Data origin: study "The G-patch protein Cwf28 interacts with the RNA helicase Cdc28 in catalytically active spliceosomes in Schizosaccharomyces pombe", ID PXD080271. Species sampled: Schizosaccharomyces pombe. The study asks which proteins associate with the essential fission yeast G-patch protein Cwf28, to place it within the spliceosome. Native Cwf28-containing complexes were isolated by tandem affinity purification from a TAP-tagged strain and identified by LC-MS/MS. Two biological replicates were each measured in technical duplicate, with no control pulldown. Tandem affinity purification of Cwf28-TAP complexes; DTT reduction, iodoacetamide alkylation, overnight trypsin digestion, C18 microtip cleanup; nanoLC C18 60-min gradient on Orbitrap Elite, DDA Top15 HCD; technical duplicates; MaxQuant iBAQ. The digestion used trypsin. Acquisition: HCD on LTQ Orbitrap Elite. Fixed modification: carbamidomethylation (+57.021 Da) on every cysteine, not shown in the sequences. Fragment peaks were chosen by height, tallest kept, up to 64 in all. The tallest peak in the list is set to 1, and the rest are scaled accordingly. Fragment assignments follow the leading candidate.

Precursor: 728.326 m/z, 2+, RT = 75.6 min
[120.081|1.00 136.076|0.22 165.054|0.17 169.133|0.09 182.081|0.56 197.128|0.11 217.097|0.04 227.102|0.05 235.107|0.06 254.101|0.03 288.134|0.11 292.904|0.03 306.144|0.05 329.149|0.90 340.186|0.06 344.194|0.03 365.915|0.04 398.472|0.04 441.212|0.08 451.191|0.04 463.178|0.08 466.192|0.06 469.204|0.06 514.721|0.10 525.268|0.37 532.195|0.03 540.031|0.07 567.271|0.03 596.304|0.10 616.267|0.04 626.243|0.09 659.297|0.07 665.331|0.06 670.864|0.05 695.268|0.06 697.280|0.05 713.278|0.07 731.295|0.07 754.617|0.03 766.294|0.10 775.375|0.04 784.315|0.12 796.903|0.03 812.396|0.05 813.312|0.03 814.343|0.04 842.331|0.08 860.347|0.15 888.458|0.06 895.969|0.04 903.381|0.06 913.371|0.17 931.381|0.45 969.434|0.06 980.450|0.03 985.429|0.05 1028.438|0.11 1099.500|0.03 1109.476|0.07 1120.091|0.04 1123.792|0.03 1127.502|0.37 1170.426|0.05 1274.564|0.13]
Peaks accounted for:
120.081 → imm F
136.076 → imm Y
169.133 → int PV-CO
182.081 → y1
197.128 → int PV
217.097 → b2-H2O
235.107 → b2
288.134 → b3-H2O
306.144 → b3
329.149 → y2
344.194 → int PVF
441.212 → a4
451.191 → b4-H2O
463.178 → int FDEA
469.204 → b4
525.268 → y4
596.304 → y5
616.267 → b5
731.295 → b6
842.331 → b7-H2O
860.347 → b7
903.381 → a8
913.371 → b8-H2O
931.381 → b8
969.434 → y8-H2O
1028.438 → b9
1099.500 → a10
1109.476 → b10-H2O
1127.502 → b10
1274.564 → b11
Plausible peptides:
1) FSAYFDEAPVFY, 99%
Mods: none
Molecular formula: C73H90N12O20
Calculated monoisotopic mass: 1454.6394 Da
Cleavages seen: 10 of 11
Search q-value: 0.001
From protein: Pre-mRNA-splicing factor ATP-dependent RNA helicase-like protein cdc28 (cdc28, Q10752)
Taxon: Schizosaccharomyces pombe